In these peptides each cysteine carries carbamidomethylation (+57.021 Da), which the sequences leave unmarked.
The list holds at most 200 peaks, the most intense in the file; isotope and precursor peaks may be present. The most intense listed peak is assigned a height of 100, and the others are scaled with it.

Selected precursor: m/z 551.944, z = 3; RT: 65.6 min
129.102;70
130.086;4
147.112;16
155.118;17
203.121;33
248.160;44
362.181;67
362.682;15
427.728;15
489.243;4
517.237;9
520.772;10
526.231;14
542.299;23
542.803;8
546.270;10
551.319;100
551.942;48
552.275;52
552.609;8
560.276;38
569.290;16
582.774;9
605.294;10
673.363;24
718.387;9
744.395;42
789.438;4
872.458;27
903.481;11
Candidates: {"(-17.03)-QYKNPHNGEIIETK": "95%"}
PTMs: cyclisation to pyroglutamate on the N-terminus | Chemical formula: C73H112N20O24 | Bonds covered: 8 of 13 | Species: Pseudomonas putida | Precursor neutral mass: 1652.810 Da
Ions assigned: 129.10: y1-H2O, 130.09: y1-NH3, 147.11: y1, 248.16: y2, 489.24: a4, 517.24: b4, 520.77: y9++, 526.23: b9++, 546.27: precursor-NH3+++, 551.94: precursor+++, 552.28: precursor+++ isotope, 552.61: precursor+++ 2nd isotope, 569.29: y10++, 582.77: b10++, 789.44: y7, 903.48: y8

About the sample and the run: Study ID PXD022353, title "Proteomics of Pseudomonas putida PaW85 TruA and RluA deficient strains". The biological source of the sample is Pseudomonas putida KT2440. Conditions of this sample: strain: PaW85 (KT2440 isogenic); material: whole cells; genotype: rluA deletion; medium: M9 glucose + casamino acids; time: mid-log phase. The sample was digested using trypsin. The instrument used was LTQ Orbitrap XL.